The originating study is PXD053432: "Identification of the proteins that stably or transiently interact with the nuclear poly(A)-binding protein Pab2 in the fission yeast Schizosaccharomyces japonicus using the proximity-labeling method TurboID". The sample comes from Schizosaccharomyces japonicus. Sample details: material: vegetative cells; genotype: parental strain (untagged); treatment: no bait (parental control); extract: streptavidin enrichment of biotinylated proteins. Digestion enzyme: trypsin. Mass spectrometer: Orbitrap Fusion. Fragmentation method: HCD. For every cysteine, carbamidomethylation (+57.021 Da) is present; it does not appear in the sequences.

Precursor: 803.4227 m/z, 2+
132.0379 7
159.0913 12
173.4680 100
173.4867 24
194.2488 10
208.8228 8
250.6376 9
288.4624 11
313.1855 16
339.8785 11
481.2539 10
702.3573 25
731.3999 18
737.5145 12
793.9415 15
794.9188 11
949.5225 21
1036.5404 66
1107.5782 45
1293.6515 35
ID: ALQWASFANSELIR, probability 90%
Modified residues: none; Molecular formula: C73H112N20O21; Bonds covered: 4 of 13; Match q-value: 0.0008; From protein: Translation elongation factor EF-1 gamma subunit (SJAG_02017, B6JZH7); Protein positions: 93-106; Neutral mass: 1604.831 Da; Order not fixed by the main ion series: A1-Q3, S6-A8, N9-R14
What each peak is: 1036.5404: y9 | 1107.5782: y10 | 1293.6515: y11 | 702.3573: y12-H2O 2+ | 731.3999: y6 | 313.1855: b3 | 159.0913: Imm-W | 794.9188: prec-NH3 2+ | 481.2539: b4-H2O